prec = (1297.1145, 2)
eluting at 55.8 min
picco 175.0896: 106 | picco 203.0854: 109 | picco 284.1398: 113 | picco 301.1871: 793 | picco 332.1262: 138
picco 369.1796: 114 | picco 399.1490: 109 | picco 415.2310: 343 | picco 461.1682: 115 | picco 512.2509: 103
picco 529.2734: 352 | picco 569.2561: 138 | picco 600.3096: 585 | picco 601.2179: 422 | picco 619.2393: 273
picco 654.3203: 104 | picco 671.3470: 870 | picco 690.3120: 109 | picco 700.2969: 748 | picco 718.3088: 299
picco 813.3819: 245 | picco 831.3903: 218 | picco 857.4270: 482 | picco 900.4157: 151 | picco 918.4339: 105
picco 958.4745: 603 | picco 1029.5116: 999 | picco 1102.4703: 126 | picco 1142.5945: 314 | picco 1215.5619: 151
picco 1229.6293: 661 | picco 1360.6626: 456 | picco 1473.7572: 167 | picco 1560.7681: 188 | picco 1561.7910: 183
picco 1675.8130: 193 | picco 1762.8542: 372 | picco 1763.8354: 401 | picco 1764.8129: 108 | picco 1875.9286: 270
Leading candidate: AMEEGTVLSDSLMSIATWAANNPGK
ID confidence: near certain
Also possible: none
Calculated mass: 2592.2200 Da; Intensity explained: 85%; Observed mass: 2592.214 Da; Order not fixed by the main ion series: A1-M2, G5-T6, D10-S11, P23-K25
Assignments:
y10: 1029.51
y7: 671.35
y3: 301.19
b7-H2O: 700.30
y12: 1229.63
y9: 958.47
y6: 600.31
y8: 857.43
y13: 1360.66
y17: 1762.85
y5: 529.27
y4: 415.23
y11: 1142.59
b7: 718.31
b6: 619.24
y18: 1875.93
b8-H2O: 813.38
b8: 831.39
y16: 1675.81
y14: 1473.76
b12-H2O: 1215.56
b9-H2O: 900.42
b3: 332.13
b11-H2O: 1102.47
b4: 461.17
b2: 203.09
a7: 690.31
a2: 175.09
y7-NH3: 654.32
y5-NH3: 512.25

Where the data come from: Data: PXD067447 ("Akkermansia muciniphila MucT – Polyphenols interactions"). Sample: Akkermansia muciniphila ATCC BAA-835. Experimental condition: strain: MucT (ATCC BAA-835); material: cells; medium: basal medium; treatment: vehicle control; time: 21 h. Proteins were subjected to digestion with trypsin. Acquisition details: instrument Orbitrap Exploris 480, fragmentation HCD.